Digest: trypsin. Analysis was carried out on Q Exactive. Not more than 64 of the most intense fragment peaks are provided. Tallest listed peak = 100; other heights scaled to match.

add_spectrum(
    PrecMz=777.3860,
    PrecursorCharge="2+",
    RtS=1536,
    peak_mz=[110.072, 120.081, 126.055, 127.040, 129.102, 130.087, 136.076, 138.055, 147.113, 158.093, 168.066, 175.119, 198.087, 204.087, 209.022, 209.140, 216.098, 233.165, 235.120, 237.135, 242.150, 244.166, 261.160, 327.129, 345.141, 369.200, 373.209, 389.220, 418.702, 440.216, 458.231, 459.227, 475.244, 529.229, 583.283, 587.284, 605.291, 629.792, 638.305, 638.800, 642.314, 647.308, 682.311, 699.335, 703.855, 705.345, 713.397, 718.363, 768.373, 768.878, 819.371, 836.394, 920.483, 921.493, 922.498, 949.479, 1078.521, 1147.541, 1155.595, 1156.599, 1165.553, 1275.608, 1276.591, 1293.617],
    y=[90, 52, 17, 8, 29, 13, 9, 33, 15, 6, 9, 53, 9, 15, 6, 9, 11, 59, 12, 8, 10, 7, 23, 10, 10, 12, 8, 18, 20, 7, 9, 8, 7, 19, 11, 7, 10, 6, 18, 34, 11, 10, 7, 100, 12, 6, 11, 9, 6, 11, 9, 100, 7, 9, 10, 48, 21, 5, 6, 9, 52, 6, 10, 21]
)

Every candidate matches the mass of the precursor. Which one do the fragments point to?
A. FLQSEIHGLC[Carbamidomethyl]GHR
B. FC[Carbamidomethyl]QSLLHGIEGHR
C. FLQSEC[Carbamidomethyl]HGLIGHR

Choice A (FLQSEIHGLC[Carbamidomethyl]GHR). Per candidate, the matched b and y ions number 18 for A, 3 for B and 13 for C.

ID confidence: 99%
Fragment assignments:
m/z 175.119: y1
m/z 369.200: y3
m/z 529.229: y4
m/z 642.314: y5
m/z 699.335: y6
m/z 836.394: y7
m/z 418.702: y7(2+)
m/z 949.479: y8
m/z 475.244: y8(2+)
m/z 1078.521: y9
m/z 1165.553: y10
m/z 583.283: y10(2+)
m/z 1293.617: y11
m/z 647.308: y11(2+)
m/z 703.855: y12(2+)
m/z 261.160: b2
m/z 389.220: b3
m/z 605.291: b5
m/z 158.093: y1-NH3
m/z 682.311: y6-NH3
m/z 819.371: y7-NH3
m/z 1147.541: y10-H2O
m/z 1275.608: y11-H2O
m/z 1276.591: y11-NH3
m/z 638.305: y11-H2O(2+)
m/z 638.800: y11-NH3(2+)
m/z 459.227: b4-NH3
m/z 587.284: b5-H2O
m/z 233.165: a2
m/z 768.373: p-H2O(2+)
m/z 768.878: p-NH3(2+)
m/z 198.087: QS-H2O internal
m/z 216.098: QS internal
m/z 242.150: LQ internal
m/z 327.129: QSE-H2O internal
m/z 345.141: QSE internal
m/z 110.072: H immonium
m/z 120.081: F immonium